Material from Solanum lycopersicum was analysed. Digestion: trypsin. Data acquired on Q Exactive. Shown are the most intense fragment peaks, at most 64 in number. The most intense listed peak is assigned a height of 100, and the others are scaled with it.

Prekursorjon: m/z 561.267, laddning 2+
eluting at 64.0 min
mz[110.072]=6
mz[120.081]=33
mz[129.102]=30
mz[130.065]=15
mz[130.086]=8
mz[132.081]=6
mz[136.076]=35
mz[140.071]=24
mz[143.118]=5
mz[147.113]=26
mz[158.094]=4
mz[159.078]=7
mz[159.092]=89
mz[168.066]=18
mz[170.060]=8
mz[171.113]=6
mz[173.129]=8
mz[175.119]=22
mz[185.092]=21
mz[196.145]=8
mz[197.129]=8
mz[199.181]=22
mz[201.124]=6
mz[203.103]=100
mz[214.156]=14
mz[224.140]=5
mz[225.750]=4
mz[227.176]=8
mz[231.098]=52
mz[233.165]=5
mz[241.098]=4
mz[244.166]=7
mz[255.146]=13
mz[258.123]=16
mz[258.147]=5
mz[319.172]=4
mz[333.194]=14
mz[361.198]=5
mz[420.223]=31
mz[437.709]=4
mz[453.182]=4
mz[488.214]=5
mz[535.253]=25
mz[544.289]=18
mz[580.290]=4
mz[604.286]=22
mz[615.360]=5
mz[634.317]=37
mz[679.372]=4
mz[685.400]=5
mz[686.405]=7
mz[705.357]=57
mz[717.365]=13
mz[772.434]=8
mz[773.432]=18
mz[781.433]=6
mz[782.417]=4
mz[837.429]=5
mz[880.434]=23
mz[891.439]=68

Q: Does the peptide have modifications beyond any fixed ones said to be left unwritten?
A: None to report.

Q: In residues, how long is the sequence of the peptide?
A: The peptide is 9 residues long.

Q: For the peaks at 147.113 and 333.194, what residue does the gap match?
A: The distance between the peaks is 186.081, which fits the residue mass of tryptophan (W), 186.079.

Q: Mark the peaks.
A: 203.103 [a2+] | 159.092 [immonium W] | 891.439 [y7+] | 705.357 [y6+] | 231.098 [b2+] | 634.317 [y5+] | 420.223 [y3+] | 129.102 [y1-H2O+] | 147.113 [y1+] | 535.253 [y4+] | 258.123 [internal WA] | 333.194 [y2+] | 130.086 [y1-NH3+] | 171.113 [internal AV] | 488.214 [b4+] | 143.118 [internal AV-CO] | 437.709 [y7-NH3++]

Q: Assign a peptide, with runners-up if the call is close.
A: TEWAVDSWK
Probability correct: 0.99
Alternatives: none

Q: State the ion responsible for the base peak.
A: Identity of m/z 203.103: a2+ - the first 2 residues (TE), charge 1+, minus CO.

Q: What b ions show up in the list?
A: b2 and b4.